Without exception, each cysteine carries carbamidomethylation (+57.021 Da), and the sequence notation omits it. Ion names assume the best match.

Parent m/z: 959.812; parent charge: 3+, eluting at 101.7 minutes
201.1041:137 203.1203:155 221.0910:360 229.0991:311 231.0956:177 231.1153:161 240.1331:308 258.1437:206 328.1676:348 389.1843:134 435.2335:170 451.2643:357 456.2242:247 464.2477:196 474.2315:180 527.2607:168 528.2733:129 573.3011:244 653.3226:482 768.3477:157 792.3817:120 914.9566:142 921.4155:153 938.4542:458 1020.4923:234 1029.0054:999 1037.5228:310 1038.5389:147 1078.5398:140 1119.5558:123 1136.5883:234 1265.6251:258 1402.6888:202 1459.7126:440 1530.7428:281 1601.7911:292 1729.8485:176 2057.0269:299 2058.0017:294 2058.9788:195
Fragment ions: 201.1041 [internal-PM-CO]; 203.1203 [internal-VM-CO]; 221.0910 [b2]; 229.0991 [internal-PM]; 231.1153 [internal-VM]; 240.1331 [internal-GTV-H2O]; 258.1437 [internal-GTV]; 328.1676 [internal-MVP]; 389.1843 [internal-GTVM]; 451.2643 [y3]; 456.2242 [internal-PMVQ]; 474.2315 [b5-H2O]; 527.2607 [internal-PMVQA]; 573.3011 [b6-H2O]; 653.3226 [y5]; 768.3477 [y6]; 914.9566 [y17(2+)]; 938.4542 [y8]; 1020.4923 [y9-NH3]; 1029.0054 [y19(2+)]; 1037.5228 [y9]; 1078.5398 [y20(2+)]; 1119.5558 [y10-NH3]; 1136.5883 [y10]; 1265.6251 [y11]; 1402.6888 [y12]; 1459.7126 [y13]; 1530.7428 [y14]; 1601.7911 [y15]; 1729.8485 [y16]
Leading candidate: GYIGTVMVPMVQAAGHEVVGLDSDLYR, confident, 99%
Molecular formula: C127H201N33O39S2
Bond coverage: 16 of 26
Protein match: NAD-dependent epimerase/dehydratase (NITMOv2_3409, A0A0K2GFS2)
Location: 10-36
Protein's organism: Nitrospira moscoviensis
Residues whose order the peaks leave open: G1-Y2, I3-M7, P9-M10, G20-L21, S23-D24, L25-R27

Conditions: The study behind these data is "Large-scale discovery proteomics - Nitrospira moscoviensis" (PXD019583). Sample organism: Nitrospira moscoviensis. The sample: run type: fraction series; strain: M-1; genome: NZ_CP011801.1; material: cells; medium: NOB mineral salts medium with nitrite; setting: membrane bioreactor, steady state; extract: soluble protein fraction, high pH reversed-phase fractionated; fraction: high pH fraction 6. The peptides come from proteins digested with trypsin. The instrument used was Q Exactive.